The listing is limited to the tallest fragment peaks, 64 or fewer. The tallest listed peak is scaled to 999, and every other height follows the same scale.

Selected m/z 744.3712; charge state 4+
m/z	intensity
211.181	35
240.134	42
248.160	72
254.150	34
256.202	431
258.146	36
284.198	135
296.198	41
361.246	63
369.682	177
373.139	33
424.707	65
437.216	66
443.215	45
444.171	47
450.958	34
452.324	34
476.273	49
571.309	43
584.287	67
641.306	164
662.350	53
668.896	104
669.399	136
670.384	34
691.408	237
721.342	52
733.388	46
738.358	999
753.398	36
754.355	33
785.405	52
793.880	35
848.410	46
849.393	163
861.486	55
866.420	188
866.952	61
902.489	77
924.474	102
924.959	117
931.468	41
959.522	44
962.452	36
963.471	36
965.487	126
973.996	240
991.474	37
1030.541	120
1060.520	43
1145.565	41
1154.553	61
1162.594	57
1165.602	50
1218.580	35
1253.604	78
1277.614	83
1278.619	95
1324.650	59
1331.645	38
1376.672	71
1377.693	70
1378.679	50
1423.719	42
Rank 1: ISLGDEAAVFREKDYDSLVQPGFFDR (prob. 0.90)
Modifications: none
Molecular formula: C134H200N34O43
Theoretical neutral mass: 2973.4509 Da
Mass error: +1.6 ppm
Explained intensity: 40%
Bonds covered: 7 of 25
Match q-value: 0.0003
Order taken from the database: I1-D16, S17-L18, F24-R26
Peak annotations: 240.134 SLG-H2O internal; 258.146 SLG internal; 296.198 b(3)-H2O; 369.682 y(6)++; 373.139 GDEA internal; 424.707 y(7)-H2O++; 437.216 y(3); 571.309 b(11)-H2O++; 584.287 y(4); 641.306 y(5); 738.358 y(6); 848.410 y(7)-H2O; 849.393 y(7)-NH3; 866.420 y(7); 965.487 y(8); 1165.602 y(10); 1378.679 y(24)-H2O++

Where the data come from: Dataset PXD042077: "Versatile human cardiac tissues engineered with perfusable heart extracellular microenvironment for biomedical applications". Taxon: Sus scrofa domesticus. Sample details: material: decellularized heart extracellular matrix hydrogel. Digestion of the proteins employed trypsin. MS instrument: Q Exactive HF | fragmentation: HCD.